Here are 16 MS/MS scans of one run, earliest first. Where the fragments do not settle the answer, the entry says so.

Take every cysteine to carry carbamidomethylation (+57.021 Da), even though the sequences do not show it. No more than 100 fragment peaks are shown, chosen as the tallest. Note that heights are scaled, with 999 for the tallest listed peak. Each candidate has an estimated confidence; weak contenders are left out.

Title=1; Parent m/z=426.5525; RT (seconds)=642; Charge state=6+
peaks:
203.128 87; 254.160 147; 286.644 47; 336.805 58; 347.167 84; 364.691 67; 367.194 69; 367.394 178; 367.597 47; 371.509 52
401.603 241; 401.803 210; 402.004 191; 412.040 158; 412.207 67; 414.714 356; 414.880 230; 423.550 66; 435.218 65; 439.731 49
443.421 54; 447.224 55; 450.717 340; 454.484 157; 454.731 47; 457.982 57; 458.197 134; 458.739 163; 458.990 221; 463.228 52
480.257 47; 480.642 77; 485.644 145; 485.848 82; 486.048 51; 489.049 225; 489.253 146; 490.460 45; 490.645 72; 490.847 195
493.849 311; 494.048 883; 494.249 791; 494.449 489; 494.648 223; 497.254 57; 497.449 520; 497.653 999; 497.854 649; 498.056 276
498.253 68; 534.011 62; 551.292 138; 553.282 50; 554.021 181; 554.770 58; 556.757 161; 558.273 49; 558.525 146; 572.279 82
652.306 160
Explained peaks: 347.17 [y3 +GDR] | 572.28 [y5 +PQ] | 286.64 [y5++] | 364.69 [y6++ +R] | 450.72 [y8++ +GD] | 556.76 [y10++ +PD] | 371.51 [y10+++] | 414.71 [y22^6] | 551.29 [b5] | 458.20 [y4-NH3] | 423.55 [parent-H2O^6] | 414.88 [y22^6 M+1]
Assignment: APRPEGDRPRGPRPDGDRPQGDR
Probability correct: 0.90
Alternative assignments: none found
Modifications: none; Share of listed intensity explained: 16%; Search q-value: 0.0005; Measured neutral mass: 2553.271 Da

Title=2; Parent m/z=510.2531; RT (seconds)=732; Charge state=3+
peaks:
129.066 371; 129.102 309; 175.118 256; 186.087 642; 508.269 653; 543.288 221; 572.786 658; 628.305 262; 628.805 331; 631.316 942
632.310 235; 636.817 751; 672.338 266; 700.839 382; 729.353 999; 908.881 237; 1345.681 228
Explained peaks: 175.12 [y1 +R] | 631.32 [y6] | 508.27 [y9++ +IRD] | 572.79 [y10++ +E] | 636.82 [y11++ +Q] | 672.34 [y12++ +A] | 700.84 [y13++ +G] | 729.35 [y14++ +G] | 129.07 [b2 +AG] | 186.09 [b3 +G] | 628.31 [y11-NH3++] | 628.81 [y11-NH3++ M+1]
Assignment: AGGAQEIRDPASSNR
Probability correct: 0.99
Alternative assignments: none found
Modifications: none; Share of listed intensity explained: 84%; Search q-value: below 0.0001; Measured neutral mass: 1527.737 Da

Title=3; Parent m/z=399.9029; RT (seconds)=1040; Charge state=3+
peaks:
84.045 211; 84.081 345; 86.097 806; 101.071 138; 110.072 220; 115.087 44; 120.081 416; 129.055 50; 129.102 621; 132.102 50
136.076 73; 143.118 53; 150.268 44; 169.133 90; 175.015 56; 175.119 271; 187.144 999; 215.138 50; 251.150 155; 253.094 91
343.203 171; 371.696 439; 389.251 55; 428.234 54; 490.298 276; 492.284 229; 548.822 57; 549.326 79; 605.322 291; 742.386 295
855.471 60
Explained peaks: 175.12 [y1 +R] | 389.25 [y3 +LT] | 490.30 [y4 +T] | 605.32 [y5 +D] | 742.39 [y6 +H] | 371.70 [y6++] | 855.47 [y7 +I] | 428.23 [y7++] | 492.28 [y8++ +K] | 548.82 [y9++ +L] | 215.14 [b2 +TL] | 187.14 [a2] | 251.15 [internal IH] | 253.09 [internal HD] | 84.08 [imm K-NH3] | 86.10 [imm L/I] | 110.07 [imm H]
Assignment: TLKIHDTLTR
Probability correct: 0.99
Alternative assignments: none found
Modifications: none; Share of listed intensity explained: 69%; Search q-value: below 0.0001; Measured neutral mass: 1196.687 Da

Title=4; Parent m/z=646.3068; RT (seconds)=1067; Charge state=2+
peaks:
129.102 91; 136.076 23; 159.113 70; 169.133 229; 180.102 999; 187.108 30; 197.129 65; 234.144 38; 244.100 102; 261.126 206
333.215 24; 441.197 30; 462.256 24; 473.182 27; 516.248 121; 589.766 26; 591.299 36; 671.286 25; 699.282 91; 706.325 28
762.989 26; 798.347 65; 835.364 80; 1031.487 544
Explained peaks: 234.14 [y2 +SK] | 333.22 [y3 +V] | 462.26 [y4 +E] | 591.30 [y5 +E] | 706.33 [y6 +D] | 835.36 [y7 +E] | 1031.49 [y9 +PV] | 516.25 [y9++] | 589.77 [y10++ +M(+15.99)] | 261.13 [b2 +IM(+15.99)] | 129.10 [y1-H2O] | 197.13 [b2-CH4SO] | 441.20 [internal PVED] | 699.28 [internal PVEDEE]
Assignment: IM(+15.99)PVEDEEVSK
Probability correct: 0.99
Alternative assignments: none found
Modifications: oxidation on M2; Share of listed intensity explained: 47%; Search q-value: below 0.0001; Measured neutral mass: 1290.599 Da

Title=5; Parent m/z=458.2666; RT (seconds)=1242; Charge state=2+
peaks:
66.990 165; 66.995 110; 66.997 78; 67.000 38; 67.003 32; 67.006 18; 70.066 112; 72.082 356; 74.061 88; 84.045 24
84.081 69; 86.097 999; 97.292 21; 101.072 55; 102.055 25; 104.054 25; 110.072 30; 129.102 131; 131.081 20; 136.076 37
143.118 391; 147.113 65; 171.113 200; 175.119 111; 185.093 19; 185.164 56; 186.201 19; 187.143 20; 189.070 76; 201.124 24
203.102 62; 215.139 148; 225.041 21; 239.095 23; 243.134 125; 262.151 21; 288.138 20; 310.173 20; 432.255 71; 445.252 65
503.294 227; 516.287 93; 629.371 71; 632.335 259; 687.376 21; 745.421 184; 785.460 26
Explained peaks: 175.12 [y1 +R] | 262.15 [y2 +S] | 432.26 [y4 +AV] | 503.29 [y5 +A] | 632.34 [y6 +E] | 745.42 [y7 +I] | 171.11 [b2 +AV] | 143.12 [a2] | 215.14 [internal IE-CO] | 243.13 [internal IE] | 72.08 [imm V] | 84.05 [imm E-H2O] | 86.10 [imm L/I] | 102.06 [imm E]
Assignment: AVIEAAVSR
Probability correct: 0.99
Alternative assignments: none found
Modifications: none; Share of listed intensity explained: 64%; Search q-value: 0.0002; Measured neutral mass: 914.519 Da
Likely interfering peptide: MGVIAGAAAR (2+), giving 189.07 [b2] | 288.14 [b3] | 445.25 [y5] | 516.29 [y6] | 629.37 [y7] | 785.46 [y9]

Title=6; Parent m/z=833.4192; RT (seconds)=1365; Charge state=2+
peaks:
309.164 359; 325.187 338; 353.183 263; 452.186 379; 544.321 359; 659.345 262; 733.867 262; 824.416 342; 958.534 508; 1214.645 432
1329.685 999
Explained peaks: 544.32 [y5] | 659.35 [y6 +D] | 958.53 [y9 +TVV] | 1214.65 [y12 +GAQ] | 1329.69 [y13 +D] | 733.87 [y14++ +H] | 452.19 [b5] | 824.42 [parent-H2O++]
Assignment: GAAHDGAQTVVDANALR
Probability correct: 0.90
Alternative assignments: none found
Modifications: none; Share of listed intensity explained: 79%; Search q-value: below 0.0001; Measured neutral mass: 1664.824 Da

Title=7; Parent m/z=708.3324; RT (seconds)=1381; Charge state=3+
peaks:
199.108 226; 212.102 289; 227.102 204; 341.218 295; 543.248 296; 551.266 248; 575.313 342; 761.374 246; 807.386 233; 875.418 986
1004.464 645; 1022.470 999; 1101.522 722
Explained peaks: 575.31 [y5] | 761.37 [y7 +AD] | 875.42 [y8 +N] | 1004.46 [y9 +E] | 1101.52 [y10 +P] | 551.27 [y10++] | 807.39 [b7] | 1022.47 [b9 +TN] | 199.11 [internal PE-CO] | 212.10 [internal NP] | 227.10 [internal PE]
Assignment: YREVMGATNPENADEGTIR
Probability correct: 0.90
Alternative assignments: none found
Modifications: none; Share of listed intensity explained: 90%; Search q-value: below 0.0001; Measured neutral mass: 2121.975 Da

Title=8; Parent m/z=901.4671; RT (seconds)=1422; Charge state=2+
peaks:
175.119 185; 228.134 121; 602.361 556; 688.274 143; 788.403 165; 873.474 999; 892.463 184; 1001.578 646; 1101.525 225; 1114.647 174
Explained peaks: 175.12 [y1 +R] | 602.36 [y5] | 873.47 [y8 +GVD] | 1001.58 [y9 +K] | 1114.65 [y10 +L] | 228.13 [b3 +AGV] | 688.27 [b7] | 892.46 [parent-H2O++]
Assignment: AGVTEDDLKGVDAEVKR
Probability correct: 0.90
Alternative assignments: none found
Modifications: none; Share of listed intensity explained: 89%; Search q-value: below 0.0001; Measured neutral mass: 1800.920 Da

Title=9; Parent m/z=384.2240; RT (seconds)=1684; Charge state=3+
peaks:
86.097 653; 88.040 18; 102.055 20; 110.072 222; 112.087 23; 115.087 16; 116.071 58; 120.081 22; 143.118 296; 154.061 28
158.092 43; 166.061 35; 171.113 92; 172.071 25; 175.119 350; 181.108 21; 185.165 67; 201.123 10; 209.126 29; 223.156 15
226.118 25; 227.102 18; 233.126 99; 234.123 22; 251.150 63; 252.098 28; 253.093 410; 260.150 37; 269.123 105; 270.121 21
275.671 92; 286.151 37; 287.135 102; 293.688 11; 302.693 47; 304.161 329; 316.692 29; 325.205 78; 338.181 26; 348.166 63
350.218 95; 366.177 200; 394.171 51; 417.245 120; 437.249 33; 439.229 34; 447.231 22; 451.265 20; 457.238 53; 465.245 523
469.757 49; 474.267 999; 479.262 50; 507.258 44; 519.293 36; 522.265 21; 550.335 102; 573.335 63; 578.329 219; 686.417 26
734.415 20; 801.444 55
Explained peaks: 175.12 [y1 +R] | 304.16 [y2 +E] | 417.25 [y3 +I] | 209.13 [y3++] | 474.27 [y4 +G] | 573.34 [y5 +V] | 686.42 [y6 +L] | 801.44 [y7 +D] | 469.76 [y8++ +H] | 350.22 [b3 +VIH] | 465.25 [b4 +D] | 233.13 [b4++] | 578.33 [b5 +L] | 734.42 [b7 +VG] | 158.09 [y1-NH3] | 286.15 [y2-H2O] | 287.14 [y2-NH3] | 457.24 [y4-NH3] | 447.23 [b4-H2O] | 185.17 [a2] | 437.25 [a4] | 550.34 [a5] | 143.12 [internal GI-CO] | 171.11 [internal GI] | 223.16 [internal IH-CO] | 251.15 [internal IH] | 253.09 [internal HD] | 366.18 [internal IHD] | 479.26 [internal IHDL] | 86.10 [imm L/I] | 88.04 [imm D] | 102.06 [imm E] | 110.07 [imm H] | 112.09 [imm R-NH3]
Assignment: VIHDLVGIER
Probability correct: 0.99
Alternative assignments: none found
Modifications: none; Share of listed intensity explained: 84%; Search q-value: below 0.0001; Measured neutral mass: 1149.650 Da

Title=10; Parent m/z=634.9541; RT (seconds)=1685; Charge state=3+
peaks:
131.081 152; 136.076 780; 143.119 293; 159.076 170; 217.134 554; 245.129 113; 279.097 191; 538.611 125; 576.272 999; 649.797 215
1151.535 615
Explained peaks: 1151.54 [y10] | 576.27 [y10++] | 649.80 [y11++ +F] | 159.08 [b2 +SA] | 131.08 [a2] | 217.13 [internal PF-CO] | 245.13 [internal PF] | 279.10 [internal YD] | 136.08 [imm Y]
Assignment: SAYDAPFPDESYKEGAR
Probability correct: 0.60
Alternative assignments: none found
Measured neutral mass: 1901.840 Da

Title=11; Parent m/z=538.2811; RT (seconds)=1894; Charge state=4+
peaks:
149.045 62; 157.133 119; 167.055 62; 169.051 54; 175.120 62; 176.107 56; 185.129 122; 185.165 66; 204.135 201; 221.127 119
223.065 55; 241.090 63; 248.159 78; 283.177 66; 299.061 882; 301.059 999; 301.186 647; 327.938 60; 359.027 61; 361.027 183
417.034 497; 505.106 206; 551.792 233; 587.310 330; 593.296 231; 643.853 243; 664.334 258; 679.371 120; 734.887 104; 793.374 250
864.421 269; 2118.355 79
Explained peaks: 204.14 [y2 +GK] | 301.19 [y3 +P] | 551.79 [y9++] | 587.31 [y10++ +A] | 643.85 [y11++ +L] | 679.37 [y12++ +A] | 593.30 [b5] | 664.33 [b6 +A] | 793.37 [b7 +E] | 864.42 [b8 +A] | 283.18 [y3-H2O] | 734.89 [y13-H2O++] | 157.13 [internal AL-CO] | 185.13 [internal AL]
Assignment: KTFTDAEALAFHRYPTPGK
Probability correct: 0.90
Alternative assignments: none found
Modifications: none; Share of listed intensity explained: 47%; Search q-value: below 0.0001; Measured neutral mass: 2149.095 Da

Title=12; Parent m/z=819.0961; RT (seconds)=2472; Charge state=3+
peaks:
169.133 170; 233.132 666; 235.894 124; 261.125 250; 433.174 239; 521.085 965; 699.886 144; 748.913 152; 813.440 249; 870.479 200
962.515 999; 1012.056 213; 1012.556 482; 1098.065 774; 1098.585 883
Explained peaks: 748.91 [y14++] | 813.44 [y15++ +E] | 962.52 [y18++ +GQI] | 1012.06 [y19++ +V] | 1098.07 [y21++ +GD] | 261.13 [b2 +M(+15.99)L] | 433.17 [b4 +GD] | 233.13 [a2] | 1012.56 [y19++ M+1]
Assignment: M(+15.99)LGDVGQIEVVQANVRNPSSVAR
Probability correct: 0.60
Alternative assignments: none found
Measured neutral mass: 2454.266 Da

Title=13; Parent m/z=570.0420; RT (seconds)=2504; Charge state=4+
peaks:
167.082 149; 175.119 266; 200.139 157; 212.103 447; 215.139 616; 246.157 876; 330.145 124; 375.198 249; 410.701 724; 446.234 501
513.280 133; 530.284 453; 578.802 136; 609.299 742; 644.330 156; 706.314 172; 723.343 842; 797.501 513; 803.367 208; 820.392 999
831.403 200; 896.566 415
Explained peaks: 175.12 [y1 +R] | 246.16 [y2 +A] | 375.20 [y3 +E] | 446.23 [y4 +A] | 609.30 [y5 +Y] | 723.34 [y6 +N] | 820.39 [y7 +P] | 410.70 [y7++] | 200.14 [b2 +AK] | 530.28 [b9++] | 644.33 [b11++ +PM] | 706.31 [y6-NH3] | 803.37 [y7-NH3] | 212.10 [internal PN]
Assignment: AKWGLPKDYPMVAPNYAEAR
Probability correct: 0.99
Alternative assignments: none found
Modifications: none; Share of listed intensity explained: 75%; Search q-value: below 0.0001; Measured neutral mass: 2276.139 Da

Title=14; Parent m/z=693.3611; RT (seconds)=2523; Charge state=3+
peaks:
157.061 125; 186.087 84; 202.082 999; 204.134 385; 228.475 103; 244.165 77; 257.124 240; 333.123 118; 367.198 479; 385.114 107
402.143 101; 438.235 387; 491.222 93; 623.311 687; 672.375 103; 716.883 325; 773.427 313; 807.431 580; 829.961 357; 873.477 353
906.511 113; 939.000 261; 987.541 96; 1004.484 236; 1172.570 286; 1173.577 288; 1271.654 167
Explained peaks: 204.13 [y2 +GK] | 367.20 [y3 +Y] | 438.24 [y4 +A] | 623.31 [y6 +GQ] | 807.43 [y8 +LA] | 906.51 [y9 +V] | 716.88 [y14++] | 773.43 [y15++ +I] | 829.96 [y16++ +L] | 873.48 [y17++ +S] | 939.00 [y18++ +M] | 202.08 [b2 +SN] | 333.12 [b3 +M] | 1004.48 [b9] | 1172.57 [b11 +PA] | 1271.65 [b12 +V] | 402.14 [b4-H2O] | 186.09 [internal GQ] | 257.12 [internal AGQ] | 1173.58 [b11 M+1]
Assignment: SNMSLISRDPAVLAGQAYGK
Probability correct: 0.99
Alternative assignments: none found
Modifications: none; Share of listed intensity explained: 91%; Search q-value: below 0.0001; Measured neutral mass: 2077.061 Da

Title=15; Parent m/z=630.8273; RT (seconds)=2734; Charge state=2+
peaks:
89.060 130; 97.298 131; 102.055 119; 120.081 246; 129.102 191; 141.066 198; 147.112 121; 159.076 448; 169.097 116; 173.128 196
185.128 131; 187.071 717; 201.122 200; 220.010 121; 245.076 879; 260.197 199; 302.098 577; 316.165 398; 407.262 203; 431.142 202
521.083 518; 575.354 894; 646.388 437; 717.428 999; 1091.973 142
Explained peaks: 147.11 [y1 +K] | 260.20 [y2 +L] | 407.26 [y3 +F] | 575.35 [y5 +PA] | 646.39 [y6 +A] | 717.43 [y7 +A] | 187.07 [b2 +GE] | 302.10 [b3 +D] | 431.14 [b4 +E] | 129.10 [y1-H2O] | 159.08 [a2] | 169.10 [internal AP] | 185.13 [internal IA] | 245.08 [internal ED] | 316.17 [internal PAF] | 102.06 [imm E] | 120.08 [imm F]
Assignment: GEDEIAAPAFLK
Probability correct: 0.99
Alternative assignments: none found
Modifications: none; Share of listed intensity explained: 81%; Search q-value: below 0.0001; Measured neutral mass: 1259.640 Da

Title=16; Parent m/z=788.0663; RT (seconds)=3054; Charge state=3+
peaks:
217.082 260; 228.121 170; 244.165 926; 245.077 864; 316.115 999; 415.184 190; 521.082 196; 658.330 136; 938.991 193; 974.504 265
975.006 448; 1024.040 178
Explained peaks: 244.17 [y2 +PK] | 938.99 [y15++] | 974.50 [y16++ +A] | 1024.04 [y17++ +V] | 245.08 [b2 +DE] | 316.12 [b3 +A] | 415.18 [b4 +V] | 217.08 [a2] | 975.01 [y16++ M+1]
Assignment: DEAVAYAQRHEIAFQLFEPK
Probability correct: 0.90
Alternative assignments: none found
Modifications: none; Share of listed intensity explained: 90%; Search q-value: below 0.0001; Measured neutral mass: 2361.177 Da

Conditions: Taxon: Caulobacter vibrioides. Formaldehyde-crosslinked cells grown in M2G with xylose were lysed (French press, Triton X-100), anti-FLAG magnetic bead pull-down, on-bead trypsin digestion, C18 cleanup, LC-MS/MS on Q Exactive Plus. Recorded for this sample: strain: NA1000 derivative; material: cells; extract: anti-FLAG co-immunoprecipitation after formaldehyde crosslinking. The proteins underwent trypsin digestion. Acquisition: HCD on Q Exactive Plus.